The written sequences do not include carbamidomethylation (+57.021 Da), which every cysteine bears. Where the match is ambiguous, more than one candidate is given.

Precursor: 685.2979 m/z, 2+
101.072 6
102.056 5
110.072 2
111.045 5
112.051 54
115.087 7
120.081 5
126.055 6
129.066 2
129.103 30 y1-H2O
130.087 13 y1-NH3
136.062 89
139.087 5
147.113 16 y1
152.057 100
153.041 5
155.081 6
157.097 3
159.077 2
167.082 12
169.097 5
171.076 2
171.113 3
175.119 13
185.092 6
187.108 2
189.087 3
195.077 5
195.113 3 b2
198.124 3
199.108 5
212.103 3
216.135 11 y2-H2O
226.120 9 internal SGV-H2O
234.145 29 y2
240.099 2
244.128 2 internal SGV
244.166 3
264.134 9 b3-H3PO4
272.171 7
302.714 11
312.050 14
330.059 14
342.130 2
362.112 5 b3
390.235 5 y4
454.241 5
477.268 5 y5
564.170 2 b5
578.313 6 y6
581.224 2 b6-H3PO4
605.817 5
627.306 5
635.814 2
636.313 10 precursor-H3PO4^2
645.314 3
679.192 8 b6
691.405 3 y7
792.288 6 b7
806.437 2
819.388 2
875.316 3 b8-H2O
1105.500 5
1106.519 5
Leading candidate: PPS(ph)SDDITSGVSK
Assignment confidence: 95%
Other contenders: PPSS(ph)DDITSGVSK 5%
Too few site-determining ions to place the modification firmly.
Molecular formula: C53H89N14O26P; Theoretical neutral mass: 1368.5810 Da; Intensity explained: 28%; Backbone bonds with an ion: 9 of 12; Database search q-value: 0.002; Precursor neutral mass: 1368.581 Da

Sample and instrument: Derived from Neurospora crassa. enzyme=trypsin. What were the spectra measured on? Q Exactive.